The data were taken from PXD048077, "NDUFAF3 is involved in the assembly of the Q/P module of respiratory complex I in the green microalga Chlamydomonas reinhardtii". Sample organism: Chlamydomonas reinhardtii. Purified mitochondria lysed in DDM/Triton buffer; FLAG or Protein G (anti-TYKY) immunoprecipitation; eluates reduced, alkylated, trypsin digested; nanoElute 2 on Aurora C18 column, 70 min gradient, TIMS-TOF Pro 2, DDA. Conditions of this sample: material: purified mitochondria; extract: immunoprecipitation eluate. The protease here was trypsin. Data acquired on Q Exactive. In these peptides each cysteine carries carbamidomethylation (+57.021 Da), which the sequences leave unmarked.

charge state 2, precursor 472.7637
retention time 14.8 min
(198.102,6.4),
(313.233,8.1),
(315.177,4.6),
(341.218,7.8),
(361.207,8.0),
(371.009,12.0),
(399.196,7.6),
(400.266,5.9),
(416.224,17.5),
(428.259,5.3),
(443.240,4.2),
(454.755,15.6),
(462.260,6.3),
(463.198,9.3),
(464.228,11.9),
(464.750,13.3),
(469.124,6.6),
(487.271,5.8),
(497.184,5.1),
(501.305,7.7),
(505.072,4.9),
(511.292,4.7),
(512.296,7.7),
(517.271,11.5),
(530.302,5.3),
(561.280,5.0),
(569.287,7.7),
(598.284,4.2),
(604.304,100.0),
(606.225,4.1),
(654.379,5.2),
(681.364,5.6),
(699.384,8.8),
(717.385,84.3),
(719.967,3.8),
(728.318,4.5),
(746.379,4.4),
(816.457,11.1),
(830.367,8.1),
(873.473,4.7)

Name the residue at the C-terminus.
Arginine (R)

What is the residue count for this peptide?
Length: 10 residues.

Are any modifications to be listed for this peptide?
Nope.

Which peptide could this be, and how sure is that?
AGVISTPGSR
Confidence: very high
Also possible: nothing close

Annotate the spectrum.
604.304 y6 | 717.385 y7 | 416.224 y4 | 517.271 y5 | 816.457 y8 | 699.384 y7-H2O | 341.218 b4 | 399.196 y4-NH3 | 873.473 y9 | 511.292 b6-H2O

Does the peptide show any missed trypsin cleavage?
No missed cleavages.

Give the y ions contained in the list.
y4, y5, y6, y7, y8 and y9.